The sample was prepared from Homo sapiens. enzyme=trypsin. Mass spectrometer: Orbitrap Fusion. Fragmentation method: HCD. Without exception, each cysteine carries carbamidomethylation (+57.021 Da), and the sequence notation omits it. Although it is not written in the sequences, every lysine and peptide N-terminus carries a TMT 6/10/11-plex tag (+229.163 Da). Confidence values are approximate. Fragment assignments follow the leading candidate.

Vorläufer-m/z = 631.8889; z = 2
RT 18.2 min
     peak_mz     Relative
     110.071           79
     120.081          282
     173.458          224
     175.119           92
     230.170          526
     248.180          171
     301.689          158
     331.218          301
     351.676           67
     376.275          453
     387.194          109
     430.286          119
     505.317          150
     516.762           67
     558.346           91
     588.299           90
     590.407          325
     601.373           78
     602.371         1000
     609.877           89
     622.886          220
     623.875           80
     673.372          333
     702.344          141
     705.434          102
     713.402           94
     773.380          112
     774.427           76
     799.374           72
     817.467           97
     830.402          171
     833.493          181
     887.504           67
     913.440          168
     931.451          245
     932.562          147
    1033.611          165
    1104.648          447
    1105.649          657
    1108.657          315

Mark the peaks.
230.170 [cleaved tag], 331.218 [b1], 376.275 [y1], 430.286 [b2], 558.346 [b3], 590.407 [y3], 622.886 [precursor-18^2+], 673.372 [b4], 705.434 [y4], 833.493 [y5], 887.504 [b6], 932.562 [y6]

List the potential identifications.
TVQDTLK (confident, 99%)
Probable co-eluting peptide: TPCNAGTFSQPEK, 3+, precursor 632.33. Ions: 505.317 [y2], 588.299 [b3], 602.371 [y3], 702.344 [b4], 773.380 [b5], 817.467 [y5], 830.402 [b6], 931.451 [b7]